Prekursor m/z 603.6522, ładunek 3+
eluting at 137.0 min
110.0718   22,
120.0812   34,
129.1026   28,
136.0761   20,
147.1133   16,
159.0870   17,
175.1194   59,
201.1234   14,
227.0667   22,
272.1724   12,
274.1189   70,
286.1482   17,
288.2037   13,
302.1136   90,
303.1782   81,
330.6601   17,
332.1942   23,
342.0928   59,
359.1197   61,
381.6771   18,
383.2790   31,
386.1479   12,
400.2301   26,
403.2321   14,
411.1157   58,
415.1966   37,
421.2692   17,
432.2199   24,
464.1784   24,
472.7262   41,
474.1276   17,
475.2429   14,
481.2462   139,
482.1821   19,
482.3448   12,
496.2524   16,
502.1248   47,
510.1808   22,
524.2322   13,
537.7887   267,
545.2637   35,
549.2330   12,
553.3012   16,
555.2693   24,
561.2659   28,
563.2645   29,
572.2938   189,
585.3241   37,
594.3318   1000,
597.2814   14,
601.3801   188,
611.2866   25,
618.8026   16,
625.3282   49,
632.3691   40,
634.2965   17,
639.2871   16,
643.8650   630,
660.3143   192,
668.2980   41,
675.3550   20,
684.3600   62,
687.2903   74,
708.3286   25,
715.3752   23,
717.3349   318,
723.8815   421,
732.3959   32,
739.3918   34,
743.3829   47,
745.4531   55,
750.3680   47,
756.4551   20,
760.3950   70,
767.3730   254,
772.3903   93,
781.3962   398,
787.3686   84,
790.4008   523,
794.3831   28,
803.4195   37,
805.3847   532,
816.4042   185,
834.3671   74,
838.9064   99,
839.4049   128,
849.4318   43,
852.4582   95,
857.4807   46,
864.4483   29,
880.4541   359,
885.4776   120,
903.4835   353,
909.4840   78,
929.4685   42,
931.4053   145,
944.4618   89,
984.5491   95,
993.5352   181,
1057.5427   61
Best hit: KGFYDGVLLVGPC[Carbamidomethyl]AGQK (prob. 99%)
Molecular formula: C82H129N21O23S
Monoisotopic mass: 1807.9291 Da
Share of listed intensity explained: 20%
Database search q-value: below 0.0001
Measured neutral mass: 1807.935 Da
Fragment assignments: b8 at 880.45; y7 at 717.33; b7 at 767.37; y6 at 660.31; y8 at 816.40; b9 at 993.54; a8 at 852.46; b6 at 668.30; y15-H2O(2+) at 803.42; F immonium at 120.08; b14(2+) at 739.39; y5 at 563.26; y1-H2O at 129.10; b5 at 611.29; b8-NH3(2+) at 432.22; y3 at 332.19; Y immonium at 136.08; y6(2+) at 330.66; b4 at 496.25; y1 at 147.11; y4 at 403.23

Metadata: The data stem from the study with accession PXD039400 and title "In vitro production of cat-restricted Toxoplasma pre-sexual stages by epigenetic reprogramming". Species listed for the study: Homo sapiens and Toxoplasma gondii RH. Sample conditions: strain: RH AP2XII-1 mAID / AP2XI-2 mAID; material: infected human foreskin fibroblast cells; genotype: AP2XII-1 and AP2XI-2 conditional double knockdown (auxin-inducible degron); treatment: indole-3-acetic acid (AP2 depletion); time: 48 h; medium: DMEM with 10% fetal bovine serum. Enzyme: trypsin. Instrument = Q Exactive HF.